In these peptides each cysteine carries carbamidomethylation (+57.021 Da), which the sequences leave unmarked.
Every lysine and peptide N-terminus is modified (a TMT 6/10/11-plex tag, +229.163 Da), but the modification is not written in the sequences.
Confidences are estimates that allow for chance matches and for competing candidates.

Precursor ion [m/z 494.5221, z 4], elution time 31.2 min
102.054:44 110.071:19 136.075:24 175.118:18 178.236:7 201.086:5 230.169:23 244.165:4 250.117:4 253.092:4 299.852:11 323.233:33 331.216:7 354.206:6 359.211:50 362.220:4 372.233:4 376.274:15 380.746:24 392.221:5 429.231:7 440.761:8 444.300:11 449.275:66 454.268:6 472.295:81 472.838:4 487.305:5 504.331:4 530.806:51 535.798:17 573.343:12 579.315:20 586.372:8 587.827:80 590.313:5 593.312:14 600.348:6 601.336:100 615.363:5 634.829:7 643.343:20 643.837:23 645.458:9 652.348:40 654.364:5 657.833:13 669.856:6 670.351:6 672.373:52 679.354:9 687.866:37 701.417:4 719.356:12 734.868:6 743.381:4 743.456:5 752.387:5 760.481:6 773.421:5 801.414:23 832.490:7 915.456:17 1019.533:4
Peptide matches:
1) ELEAENYHDIKR (99%)
Modified residues: only the fixed ones
Precursor mass error: +0.8 ppm
Matched intensity: 85%
Measured neutral mass: 1974.059 Da
Peak assignments:
* 102.05 = Imm-E
* 110.07 = Imm-H
* 136.08 = Imm-Y
* 175.12 = y1
* 201.09 = EA internal
* 230.17 = whole tag
* 253.09 = HD internal
* 299.85 = y5+++
* 323.23 = y3++
* 331.22 = a1
* 354.21 = y6+++
* 359.21 = b1
* 372.23 = y4-NH3++
* 380.75 = y4++
* 392.22 = y7+++
* 440.76 = y5-NH3++
* 444.30 = a2
* 449.28 = y5++
* 472.30 = b2
* 530.81 = y6++
* 573.34 = a3
* 579.32 = y7-NH3++
* 586.37 = DIK internal
* 587.83 = y7++
* 601.34 = b3
* 643.34 = y8-H2O++
* 643.84 = y8-NH3++
* 645.46 = y3
* 652.35 = y8++
* 654.36 = b4-H2O
* 672.37 = b4
* 679.35 = y9-NH3++
* 687.87 = y9++
* 743.38 = y10-H2O++
* 743.46 = y4-NH3
* 752.39 = y10++
* 760.48 = y4
* 773.42 = a5
* 801.41 = b5
* 915.46 = b6

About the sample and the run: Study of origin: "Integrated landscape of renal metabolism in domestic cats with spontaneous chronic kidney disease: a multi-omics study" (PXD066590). Organism: Felis catus. Sample details: material: kidney cortex. The proteins had been digested by trypsin. Source instrument: Orbitrap Fusion Lumos.